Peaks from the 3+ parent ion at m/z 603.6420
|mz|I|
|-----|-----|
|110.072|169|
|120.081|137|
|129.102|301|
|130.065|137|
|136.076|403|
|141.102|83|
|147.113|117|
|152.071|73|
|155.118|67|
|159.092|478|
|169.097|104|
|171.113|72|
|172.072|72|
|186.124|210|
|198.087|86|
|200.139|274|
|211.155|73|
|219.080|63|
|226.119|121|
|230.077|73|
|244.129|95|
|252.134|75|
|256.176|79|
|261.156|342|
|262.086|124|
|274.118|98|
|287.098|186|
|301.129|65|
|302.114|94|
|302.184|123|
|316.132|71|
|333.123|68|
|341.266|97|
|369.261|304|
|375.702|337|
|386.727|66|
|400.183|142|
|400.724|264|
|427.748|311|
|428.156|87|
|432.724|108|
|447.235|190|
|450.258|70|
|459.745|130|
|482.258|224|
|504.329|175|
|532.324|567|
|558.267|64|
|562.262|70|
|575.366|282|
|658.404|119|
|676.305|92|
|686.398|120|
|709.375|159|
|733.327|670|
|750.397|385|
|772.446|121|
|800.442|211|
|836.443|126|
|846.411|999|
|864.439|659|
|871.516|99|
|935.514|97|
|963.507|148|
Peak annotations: {"120.081": "b(2)-NH3²⁺", "129.102": "y(1)-H2O", "136.076": "imm(Y)", "147.113": "y(1)", "159.092": "imm(W)", "171.113": "int. LG", "172.072": "int. GN", "219.080": "int. AM[Oxidation]", "230.077": "int. ND", "244.129": "y(2)-NH3", "256.176": "b(2)", "261.156": "y(2)", "262.086": "int. M[Oxidation]N", "274.118": "int. DW-CO", "287.098": "int. GND", "301.129": "int. WN", "302.114": "int. DW", "302.184": "b(5)²⁺", "333.123": "int. AM[Oxidation]N", "341.266": "a(3)", "369.261": "b(3)", "375.702": "b(6)²⁺", "400.183": "int. LGND", "432.724": "b(7)²⁺", "447.235": "y(3)", "482.258": "b(8)²⁺", "504.329": "a(4)", "532.324": "b(4)", "562.262": "y(4)", "676.305": "y(5)", "686.398": "b(6)-CH4SO", "733.327": "y(6)", "750.397": "b(6)", "800.442": "b(7)-CH4SO", "836.443": "a(7)", "846.411": "y(7)", "864.439": "b(7)", "935.514": "a(8)", "963.507": "b(8)"}
Peptide candidates:
- RVLYAM[Oxidation]NVLGNDWNK (prob. 99%)
Modified residues: oxidation on M6
Calculated monoisotopic mass: 1807.9039 Da
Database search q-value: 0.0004
Source protein: DNA gyrase subunit A (gyrA, P0AES4)
Location: 47-61
Protein's organism: Escherichia coli

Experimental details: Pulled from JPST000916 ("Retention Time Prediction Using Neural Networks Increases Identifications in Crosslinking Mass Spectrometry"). The sample under study is from Escherichia coli. Conditions of this sample: strain: K-12 BW25113; material: cell lysate (soluble high molecular weight proteome); treatment: crosslinked with disuccinimidyl suberate; extract: SEC fractions pooled, SCX and hSAX fractionation; fraction: SCX 18, hSAX 10. Protein cleavage by trypsin. Measured on Q Exactive.